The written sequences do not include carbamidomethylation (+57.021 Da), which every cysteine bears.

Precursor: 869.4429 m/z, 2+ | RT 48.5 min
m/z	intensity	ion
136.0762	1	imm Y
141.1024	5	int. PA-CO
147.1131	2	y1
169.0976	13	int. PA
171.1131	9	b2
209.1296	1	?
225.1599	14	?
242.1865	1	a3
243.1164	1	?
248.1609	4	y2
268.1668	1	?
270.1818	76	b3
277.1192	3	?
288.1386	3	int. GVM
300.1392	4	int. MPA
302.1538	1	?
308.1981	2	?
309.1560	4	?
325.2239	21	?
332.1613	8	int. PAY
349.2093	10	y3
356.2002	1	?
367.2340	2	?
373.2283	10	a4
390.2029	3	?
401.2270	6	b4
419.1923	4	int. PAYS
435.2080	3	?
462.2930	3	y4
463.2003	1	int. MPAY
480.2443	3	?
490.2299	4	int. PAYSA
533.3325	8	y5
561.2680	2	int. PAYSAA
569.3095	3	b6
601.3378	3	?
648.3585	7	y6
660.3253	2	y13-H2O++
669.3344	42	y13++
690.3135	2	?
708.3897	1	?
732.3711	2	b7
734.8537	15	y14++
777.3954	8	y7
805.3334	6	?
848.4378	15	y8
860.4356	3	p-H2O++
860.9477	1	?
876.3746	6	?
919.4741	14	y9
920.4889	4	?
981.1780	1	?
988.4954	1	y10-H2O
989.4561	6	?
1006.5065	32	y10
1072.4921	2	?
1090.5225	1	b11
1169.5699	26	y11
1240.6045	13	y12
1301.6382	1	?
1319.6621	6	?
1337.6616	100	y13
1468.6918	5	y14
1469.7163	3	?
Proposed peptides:
#1 LGVMPAYSAAEDALTTK: high
Precursor mass error: +3.3 ppm
Intensity explained: 82%
Bonds covered: 15 of 16
Protein: Ketimine reductase mu-crystallin (CRYM, Q14894)
Protein positions: 59-75
Taxon: Homo sapiens
Measured neutral mass: 1736.871 Da

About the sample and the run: The origin of the sample is Homo sapiens. Ion dissociation was performed by HCD.